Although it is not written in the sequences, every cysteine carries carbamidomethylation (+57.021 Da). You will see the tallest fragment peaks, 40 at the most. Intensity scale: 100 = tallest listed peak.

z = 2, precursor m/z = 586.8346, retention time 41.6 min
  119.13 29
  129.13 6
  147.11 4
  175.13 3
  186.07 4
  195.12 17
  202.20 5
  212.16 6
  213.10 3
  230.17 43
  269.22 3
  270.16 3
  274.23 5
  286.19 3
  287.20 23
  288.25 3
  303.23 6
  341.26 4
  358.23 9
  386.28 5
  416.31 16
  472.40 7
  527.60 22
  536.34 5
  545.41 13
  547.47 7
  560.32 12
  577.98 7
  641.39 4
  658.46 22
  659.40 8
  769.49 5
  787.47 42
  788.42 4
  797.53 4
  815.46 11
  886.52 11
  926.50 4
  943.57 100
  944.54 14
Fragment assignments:
* 147.11 = y1 +K
* 303.23 = y2 +R
* 416.31 = y3 +I
* 545.41 = y4 +E
* 658.46 = y5 +L
* 787.47 = y6 +E
* 886.52 = y7 +V
* 943.57 = y8 +G
* 472.40 = y8(2+)
* 536.34 = y9(2+) +Q
* 230.17 = b2 +TQ
* 287.20 = b3 +G
* 386.28 = b4 +V
* 129.13 = y1-H2O
* 286.19 = y2-NH3
* 641.39 = y5-NH3
* 769.49 = y6-H2O
* 926.50 = y8-NH3
* 212.16 = b2-H2O
* 269.22 = b3-H2O
* 270.16 = b3-NH3
* 202.20 = a2
* 358.23 = a4
* 577.98 = precursor-H2O(2+)
* 659.40 = y5 isotope
* 788.42 = y6 isotope
* 944.54 = y8 isotope
Peptide: TQGVELEIRK 0.99
Chemical formula: C50H89N15O17
Calculated monoisotopic mass: 1171.6561 Da
Cleavages seen: 9 of 9
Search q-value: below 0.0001
Precursor neutral mass: 1171.655 Da

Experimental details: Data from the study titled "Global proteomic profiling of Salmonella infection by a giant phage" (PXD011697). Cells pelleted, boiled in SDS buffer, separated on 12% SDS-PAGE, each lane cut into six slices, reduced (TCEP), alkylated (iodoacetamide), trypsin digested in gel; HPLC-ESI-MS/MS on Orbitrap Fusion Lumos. Experimental condition: organism: Salmonella enterica serovar Typhimurium; material: cells; medium: M9CA medium with glucose. Digestion protease: trypsin. Acquisition was done on Orbitrap Fusion Lumos. Fragment m/z values are accurate only to about 0.5.